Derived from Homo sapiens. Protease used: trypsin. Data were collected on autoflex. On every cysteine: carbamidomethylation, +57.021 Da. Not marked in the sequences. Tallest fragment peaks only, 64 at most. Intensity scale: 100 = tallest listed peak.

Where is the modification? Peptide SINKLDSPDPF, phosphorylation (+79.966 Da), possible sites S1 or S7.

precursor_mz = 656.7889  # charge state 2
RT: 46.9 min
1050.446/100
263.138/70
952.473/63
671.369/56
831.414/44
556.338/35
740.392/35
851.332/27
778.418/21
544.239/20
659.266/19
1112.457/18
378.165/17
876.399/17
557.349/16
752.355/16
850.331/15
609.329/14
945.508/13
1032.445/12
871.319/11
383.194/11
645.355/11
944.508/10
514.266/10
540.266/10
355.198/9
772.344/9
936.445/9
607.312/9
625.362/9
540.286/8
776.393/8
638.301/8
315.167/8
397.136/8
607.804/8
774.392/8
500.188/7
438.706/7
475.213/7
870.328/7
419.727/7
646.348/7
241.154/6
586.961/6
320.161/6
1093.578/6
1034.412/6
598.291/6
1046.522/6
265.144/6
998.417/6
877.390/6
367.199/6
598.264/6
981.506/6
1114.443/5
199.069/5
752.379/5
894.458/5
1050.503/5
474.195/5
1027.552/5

S7 is the modified position, so the peptide reads SINKLDS[+79.9663]PDPF. S7 accounts for b5 at 556.338, b6 at 671.369 and y9 at 1112.457, which S1 cannot do.

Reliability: very high
Marked peaks:
263.138 → y2
315.167 → b3
378.165 → y3
475.213 → y4
544.239 → y5-H3PO4
556.338 → b5
607.804 → parent-H3PO4²⁺
659.266 → y6-H3PO4
671.369 → b6
740.392 → b7-H3PO4
772.344 → y7-H3PO4
870.328 → y7
952.473 → b9-H3PO4
998.417 → y8
1032.445 → b9-H2O
1050.446 → b9
1112.457 → y9